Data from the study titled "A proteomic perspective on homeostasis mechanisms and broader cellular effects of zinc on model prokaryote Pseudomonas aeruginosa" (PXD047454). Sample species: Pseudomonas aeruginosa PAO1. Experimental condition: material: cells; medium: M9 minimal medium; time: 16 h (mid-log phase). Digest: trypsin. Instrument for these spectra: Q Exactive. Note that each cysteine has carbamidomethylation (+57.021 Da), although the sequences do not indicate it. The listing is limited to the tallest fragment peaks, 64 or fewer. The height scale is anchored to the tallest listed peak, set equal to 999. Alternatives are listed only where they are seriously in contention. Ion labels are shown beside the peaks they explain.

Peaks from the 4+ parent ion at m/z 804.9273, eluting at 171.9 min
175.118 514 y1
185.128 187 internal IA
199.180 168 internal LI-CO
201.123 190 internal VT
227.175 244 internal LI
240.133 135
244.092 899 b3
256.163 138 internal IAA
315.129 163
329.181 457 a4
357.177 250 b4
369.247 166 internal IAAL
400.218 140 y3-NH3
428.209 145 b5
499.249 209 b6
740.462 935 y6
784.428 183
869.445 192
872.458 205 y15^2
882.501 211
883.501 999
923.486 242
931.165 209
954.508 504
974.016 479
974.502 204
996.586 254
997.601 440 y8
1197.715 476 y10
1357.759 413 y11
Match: AGDIAALIGM(+15.99)KDVTTGDTLCSIEKPIILER
Probability correct: 0.90
Modifications: oxidation on M10
Monoisotopic mass: 3215.6782 Da
Mass error: +0.6 ppm
Share of listed intensity explained: 62%
Observed mass: 3215.680 Da
Residues the ladder does not order: A1-D3, L7-T15, G16-L19, S21-I22, E23-K24, P25-E29